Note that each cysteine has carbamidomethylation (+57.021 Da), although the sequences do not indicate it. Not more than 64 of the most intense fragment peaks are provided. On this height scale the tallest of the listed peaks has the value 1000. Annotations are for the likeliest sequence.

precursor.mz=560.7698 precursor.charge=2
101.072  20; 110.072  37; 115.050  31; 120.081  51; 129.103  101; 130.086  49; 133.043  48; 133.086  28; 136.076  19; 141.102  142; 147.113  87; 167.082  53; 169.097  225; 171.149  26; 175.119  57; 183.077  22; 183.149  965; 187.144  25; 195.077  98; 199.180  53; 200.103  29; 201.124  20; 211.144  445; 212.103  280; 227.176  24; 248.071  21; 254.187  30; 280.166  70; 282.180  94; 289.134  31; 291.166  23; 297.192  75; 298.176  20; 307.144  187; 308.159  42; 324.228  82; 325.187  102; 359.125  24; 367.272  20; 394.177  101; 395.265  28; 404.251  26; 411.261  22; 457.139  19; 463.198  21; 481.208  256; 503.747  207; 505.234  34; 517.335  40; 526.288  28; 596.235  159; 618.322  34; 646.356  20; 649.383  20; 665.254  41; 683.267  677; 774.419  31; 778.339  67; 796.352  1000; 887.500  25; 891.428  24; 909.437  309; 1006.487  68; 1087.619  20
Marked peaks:
147.113 y1 +K
307.144 y2 +C
394.177 y3 +S
481.208 y4 +S
596.235 y5 +D
683.267 y6 +S
796.352 y7 +L
909.437 y8 +I
1006.487 y9 +P
503.747 y9(2+)
115.050 b1 +(carb)-A
212.103 b2 +P
325.187 b3 +I
129.103 y1-18
130.086 y1-17
289.134 y2-18
463.198 y4-18
665.254 y6-18
778.339 y7-18
891.428 y8-18
297.192 a3
183.149 PI-28 internal
199.180 IL-28 internal
201.124 LS internal
211.144 PI internal
227.176 IL internal
248.071 SC internal
324.228 PIL internal
411.261 PILS internal
526.288 PILSD internal
133.043 immonium C(cam)
Possible peptides:
* (carb)-APILSDSSCK (moderate)

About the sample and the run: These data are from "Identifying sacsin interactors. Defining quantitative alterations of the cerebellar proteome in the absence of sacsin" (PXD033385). The study covers Homo sapiens and Mus musculus. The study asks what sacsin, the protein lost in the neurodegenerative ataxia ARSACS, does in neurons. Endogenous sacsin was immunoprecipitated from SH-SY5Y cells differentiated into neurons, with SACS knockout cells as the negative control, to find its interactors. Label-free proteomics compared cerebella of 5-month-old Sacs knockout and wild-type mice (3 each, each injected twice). Mouse cerebellum lysed in 8 M urea, in-solution trypsin digestion, label-free nLC-ESI-MS/MS on Orbitrap Exploris 480; sacsin immunoprecipitation eluates from differentiated SH-SY5Y cells analysed on Q Exactive HF. The proteins underwent trypsin digestion. The spectra were recorded with HCD fragmentation.